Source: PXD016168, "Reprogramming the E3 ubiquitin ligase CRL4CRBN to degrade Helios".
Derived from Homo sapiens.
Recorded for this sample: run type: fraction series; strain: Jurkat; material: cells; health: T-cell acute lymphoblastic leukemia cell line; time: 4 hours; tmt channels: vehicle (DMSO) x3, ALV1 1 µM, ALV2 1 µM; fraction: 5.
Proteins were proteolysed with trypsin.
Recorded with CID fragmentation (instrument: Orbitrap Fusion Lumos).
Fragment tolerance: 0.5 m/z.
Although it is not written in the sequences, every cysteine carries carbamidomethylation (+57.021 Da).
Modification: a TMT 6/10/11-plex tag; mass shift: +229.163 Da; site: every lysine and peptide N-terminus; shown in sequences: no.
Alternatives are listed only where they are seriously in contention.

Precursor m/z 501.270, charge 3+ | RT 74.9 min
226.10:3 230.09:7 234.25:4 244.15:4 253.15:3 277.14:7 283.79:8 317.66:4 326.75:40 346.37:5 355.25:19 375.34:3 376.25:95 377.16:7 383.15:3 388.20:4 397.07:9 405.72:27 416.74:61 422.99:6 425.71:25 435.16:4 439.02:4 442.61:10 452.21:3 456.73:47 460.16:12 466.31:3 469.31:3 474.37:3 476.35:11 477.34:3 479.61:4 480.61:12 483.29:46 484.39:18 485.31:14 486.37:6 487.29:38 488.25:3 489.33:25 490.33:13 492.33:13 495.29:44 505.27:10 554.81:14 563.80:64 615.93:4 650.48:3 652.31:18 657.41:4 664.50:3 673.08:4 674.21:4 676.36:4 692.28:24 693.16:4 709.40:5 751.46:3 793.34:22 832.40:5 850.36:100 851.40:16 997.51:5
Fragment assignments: 376.25 = y1, 505.27 = y2, 253.15 = y2^2, 652.31 = y3, 326.75 = y3^2, 709.40 = y4, 355.25 = y4^2, 405.72 = y5^2, 692.28 = b4, 793.34 = b5, 850.36 = b6, 425.71 = b6^2, 997.51 = b7, 563.80 = b8^2, 487.29 = y2-H2O, 832.40 = b6-H2O, 416.74 = b6-H2O^2, 554.81 = b8-H2O^2, 495.29 = precursor-H2O^3, 377.16 = y1+i, 693.16 = b4+i, 851.40 = b6+i
Peptide: GEFETGFEK (99%)
Modifications: only the fixed ones; Formula: C63[13C]8H106N12[15N]2O21; Monoisotopic mass: 1500.7866 Da; Share of listed intensity explained: 64%; Stretches of unproven order: G1-E4